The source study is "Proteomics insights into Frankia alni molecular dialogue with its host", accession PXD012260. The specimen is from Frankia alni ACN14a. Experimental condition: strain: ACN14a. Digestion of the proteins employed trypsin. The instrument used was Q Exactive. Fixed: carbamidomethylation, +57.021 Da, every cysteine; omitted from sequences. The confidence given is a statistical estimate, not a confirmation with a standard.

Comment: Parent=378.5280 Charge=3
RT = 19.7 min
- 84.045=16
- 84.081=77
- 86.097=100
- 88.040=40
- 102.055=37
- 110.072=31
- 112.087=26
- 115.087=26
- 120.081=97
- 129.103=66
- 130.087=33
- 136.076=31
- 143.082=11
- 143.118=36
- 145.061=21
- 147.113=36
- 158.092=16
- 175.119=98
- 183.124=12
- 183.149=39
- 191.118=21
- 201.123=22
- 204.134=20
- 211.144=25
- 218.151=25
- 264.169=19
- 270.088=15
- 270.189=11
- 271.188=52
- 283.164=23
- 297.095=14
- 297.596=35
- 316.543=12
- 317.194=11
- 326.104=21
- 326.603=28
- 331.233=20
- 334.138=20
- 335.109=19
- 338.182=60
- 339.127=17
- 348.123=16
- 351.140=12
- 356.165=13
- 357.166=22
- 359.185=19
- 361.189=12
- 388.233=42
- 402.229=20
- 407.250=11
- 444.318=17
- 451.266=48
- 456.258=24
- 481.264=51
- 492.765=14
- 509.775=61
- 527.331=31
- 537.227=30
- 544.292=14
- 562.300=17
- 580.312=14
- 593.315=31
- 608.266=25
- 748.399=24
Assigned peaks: 84.05 = imm. E-H2O, 86.10 = imm. L/I, 88.04 = a1+, 102.06 = imm. E, 112.09 = imm. R-NH3, 136.08 = imm. Y, 145.06 = a2+, 158.09 = y1-NH3+, 175.12 = y1+, 338.18 = y2+, 451.27 = y3+, 481.26 = y8++, 509.78 = y9++, 562.30 = y4-H2O+, 580.31 = y4+, 748.40 = y6+
Rank 1: DGGRPAELYR
ID confidence: 99%
Molecular formula: C48H76N16O16 | Theoretical neutral mass: 1132.5625 Da | Precursor error: -0.3 ppm | Intensity explained: 35% | Bond coverage: 7 of 9 | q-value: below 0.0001 | Protein: DNA hydrolase (FRAAL0511, Q0RTB5) | Residues: 255-264 | Protein's organism: Frankia alni